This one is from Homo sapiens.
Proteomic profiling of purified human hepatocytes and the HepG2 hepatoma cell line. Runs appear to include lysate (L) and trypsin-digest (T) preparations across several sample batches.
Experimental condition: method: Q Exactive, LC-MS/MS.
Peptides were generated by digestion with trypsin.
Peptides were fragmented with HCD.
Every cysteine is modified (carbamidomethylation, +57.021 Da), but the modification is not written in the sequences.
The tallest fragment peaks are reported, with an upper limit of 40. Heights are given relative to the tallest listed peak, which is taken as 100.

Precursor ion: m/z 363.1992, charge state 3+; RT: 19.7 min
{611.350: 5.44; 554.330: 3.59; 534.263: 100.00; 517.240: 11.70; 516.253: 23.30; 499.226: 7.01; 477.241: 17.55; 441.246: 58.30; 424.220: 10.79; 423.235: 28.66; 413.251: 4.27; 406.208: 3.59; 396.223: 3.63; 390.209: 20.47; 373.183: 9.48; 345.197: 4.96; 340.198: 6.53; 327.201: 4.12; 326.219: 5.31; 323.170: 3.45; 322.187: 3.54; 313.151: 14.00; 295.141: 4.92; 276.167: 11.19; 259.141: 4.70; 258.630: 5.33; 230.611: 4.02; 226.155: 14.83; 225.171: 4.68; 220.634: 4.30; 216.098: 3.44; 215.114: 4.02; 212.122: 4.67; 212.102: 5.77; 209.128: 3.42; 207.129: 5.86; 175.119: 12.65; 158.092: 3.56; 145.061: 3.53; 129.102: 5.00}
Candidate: KPNTLGSNTR
Confidence: confident, 99%
Modified residues: none | Explained intensity: 88% | Backbone bonds with an ion: 8 of 9 | Observed mass: 1086.576 Da | Order not fixed by the main ion series: K1-P2
Fragment ions: y5 (534.263); b4 (441.246); b4-H2O (423.235); y5-H2O (516.253); y3 (390.209); y4 (477.241); b2 (226.155); internal PNT (313.151); y1 (175.119); y5-NH3 (517.240); y2 (276.167); b4-NH3 (424.220); y3-NH3 (373.183); b3 (340.198); internal PN (212.102); b6 (611.350); y5-H2O++ (258.630); internal PNT-H2O (295.141); y2-NH3 (259.141); b4-H2O++ (212.122); a4 (413.251); y4-NH3++ (230.611); b5 (554.330); y1-NH3 (158.092); b3-H2O (322.187); internal GS (145.061); b3-NH3 (323.170); internal NT (216.098); b2-NH3 (209.128)